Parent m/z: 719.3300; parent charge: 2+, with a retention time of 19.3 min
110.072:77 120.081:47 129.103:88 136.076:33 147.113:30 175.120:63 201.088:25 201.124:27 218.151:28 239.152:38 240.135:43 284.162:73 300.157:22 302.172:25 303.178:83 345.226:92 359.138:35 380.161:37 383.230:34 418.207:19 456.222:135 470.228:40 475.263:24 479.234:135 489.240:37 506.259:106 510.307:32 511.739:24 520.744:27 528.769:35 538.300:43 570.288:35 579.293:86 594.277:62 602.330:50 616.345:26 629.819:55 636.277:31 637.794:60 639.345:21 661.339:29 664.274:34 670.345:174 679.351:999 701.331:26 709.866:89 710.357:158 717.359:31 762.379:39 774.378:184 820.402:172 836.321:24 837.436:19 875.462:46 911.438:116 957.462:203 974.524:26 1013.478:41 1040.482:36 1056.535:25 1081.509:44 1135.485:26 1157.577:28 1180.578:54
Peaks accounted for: Imm-H 110.07, Imm-F 120.08, Imm-Y 136.08, y1 175.12, int DIA 300.16, y3 303.18, b3-H2O 380.16, y4 418.21, y9++ 456.22, y5 489.24, y10-H2O++ 511.74, y10++ 520.74, y11++ 594.28, y6 602.33, a5 636.28, y12++ 637.79, b5 664.27, y7 717.36, y8 774.38, b7 836.32, y9 911.44, y10 1040.48, b10 1135.49
Best candidate: YSFEHGDIADAGR (99%)
Formula: C62H88N18O22; Theoretical neutral mass: 1436.6321 Da; Share of listed intensity explained: 27%; Backbone bonds with an ion: 11 of 12; Observed mass: 1436.645 Da

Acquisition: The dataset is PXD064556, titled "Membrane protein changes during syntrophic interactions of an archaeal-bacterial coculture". Species in the dataset: Nitratidesulfovibrio vulgaris str. Hildenborough and Methanococcus maripaludis S2. Sample details: material: whole cells; medium: CCMA medium, anaerobic, 37 °C; time: stationary phase. The sample was digested using trypsin. The instrument was Orbitrap Exploris 480, and the fragmentation method was HCD.